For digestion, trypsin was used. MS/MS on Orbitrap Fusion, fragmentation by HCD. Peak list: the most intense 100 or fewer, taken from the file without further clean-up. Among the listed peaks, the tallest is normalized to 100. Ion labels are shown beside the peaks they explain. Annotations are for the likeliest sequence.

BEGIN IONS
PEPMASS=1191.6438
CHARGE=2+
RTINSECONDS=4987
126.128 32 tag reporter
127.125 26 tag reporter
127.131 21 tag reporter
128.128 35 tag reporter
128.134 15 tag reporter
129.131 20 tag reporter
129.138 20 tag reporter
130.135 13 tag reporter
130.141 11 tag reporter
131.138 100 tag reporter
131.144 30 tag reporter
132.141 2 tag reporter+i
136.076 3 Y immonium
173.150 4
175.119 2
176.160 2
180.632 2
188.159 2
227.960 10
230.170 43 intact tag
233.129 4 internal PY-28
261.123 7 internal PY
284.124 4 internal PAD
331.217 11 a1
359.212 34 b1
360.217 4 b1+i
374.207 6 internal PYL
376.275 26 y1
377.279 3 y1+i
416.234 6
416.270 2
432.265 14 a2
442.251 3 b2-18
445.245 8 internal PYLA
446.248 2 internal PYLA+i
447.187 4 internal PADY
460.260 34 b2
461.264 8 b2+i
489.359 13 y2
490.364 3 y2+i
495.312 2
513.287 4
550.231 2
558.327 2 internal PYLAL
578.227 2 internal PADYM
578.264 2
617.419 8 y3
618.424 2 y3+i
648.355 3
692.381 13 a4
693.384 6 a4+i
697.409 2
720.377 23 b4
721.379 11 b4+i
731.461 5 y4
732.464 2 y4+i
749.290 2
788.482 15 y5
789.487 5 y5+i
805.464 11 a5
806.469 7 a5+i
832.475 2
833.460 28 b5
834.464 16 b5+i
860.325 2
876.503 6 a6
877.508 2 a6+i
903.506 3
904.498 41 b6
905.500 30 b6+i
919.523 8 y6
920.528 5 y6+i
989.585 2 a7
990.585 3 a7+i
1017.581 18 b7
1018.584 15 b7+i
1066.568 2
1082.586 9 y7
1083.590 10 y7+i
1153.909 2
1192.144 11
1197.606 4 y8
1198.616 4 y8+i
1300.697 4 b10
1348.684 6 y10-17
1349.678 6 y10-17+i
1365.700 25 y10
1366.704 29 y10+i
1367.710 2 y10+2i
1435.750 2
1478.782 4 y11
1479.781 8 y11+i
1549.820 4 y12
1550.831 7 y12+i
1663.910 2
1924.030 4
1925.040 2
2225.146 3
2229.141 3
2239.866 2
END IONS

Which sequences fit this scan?
[TMT6plex]-ETPYLALPADYMGNQLK[TMT6plex]
Certainty: confident, 99%

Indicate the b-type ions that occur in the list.
b1, b2, b4, b5, b6, b7 and b10.

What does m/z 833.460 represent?
m/z 833.460 is identified as b5, representing the first 5 residues (ETPYL), charge 1+.

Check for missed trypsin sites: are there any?
No, none.